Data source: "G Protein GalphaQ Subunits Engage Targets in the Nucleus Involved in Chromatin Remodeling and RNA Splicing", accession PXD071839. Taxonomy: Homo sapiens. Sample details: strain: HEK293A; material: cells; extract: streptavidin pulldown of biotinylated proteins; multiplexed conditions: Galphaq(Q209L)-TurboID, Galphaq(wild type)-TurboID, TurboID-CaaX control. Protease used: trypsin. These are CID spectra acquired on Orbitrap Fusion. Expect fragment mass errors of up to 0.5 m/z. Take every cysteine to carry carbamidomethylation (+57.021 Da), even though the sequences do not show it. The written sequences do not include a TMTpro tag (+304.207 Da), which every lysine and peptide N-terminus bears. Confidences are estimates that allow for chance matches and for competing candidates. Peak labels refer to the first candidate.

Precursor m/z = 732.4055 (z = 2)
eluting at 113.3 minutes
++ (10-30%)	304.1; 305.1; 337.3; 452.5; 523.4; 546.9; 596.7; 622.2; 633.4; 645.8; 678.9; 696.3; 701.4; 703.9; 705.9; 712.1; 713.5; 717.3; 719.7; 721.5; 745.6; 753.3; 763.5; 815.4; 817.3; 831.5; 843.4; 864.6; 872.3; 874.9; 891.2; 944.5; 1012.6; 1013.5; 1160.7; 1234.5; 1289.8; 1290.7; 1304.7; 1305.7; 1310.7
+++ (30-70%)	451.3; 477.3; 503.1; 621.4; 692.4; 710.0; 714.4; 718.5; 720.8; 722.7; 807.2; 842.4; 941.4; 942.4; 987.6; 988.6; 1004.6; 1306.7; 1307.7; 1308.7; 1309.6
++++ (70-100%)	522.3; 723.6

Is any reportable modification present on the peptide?
Nope.

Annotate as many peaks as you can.
y2 +ER (304.1), y5 +LSE (633.4), y7 +AL (817.3), y9 +GI (987.6), b2 +GD (477.3), b5 +GIA (718.5), b6 +L (831.5), b7 +L (944.5), b9 +SE (1160.7), b10 +E (1289.8), p-H2O^2 (723.6), y9 M+1 (988.6), b10 M+1 (1290.7)

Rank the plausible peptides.
#1 GDGIALLSEER | near certain, 98%

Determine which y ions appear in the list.
y2, y5, y7 and y9.

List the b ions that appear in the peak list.
b2, b5, b6, b7, b9 and b10.

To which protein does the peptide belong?
SH3 domain-binding protein 4 (SH3BP4, Q9P0V3), residues 680 to 690.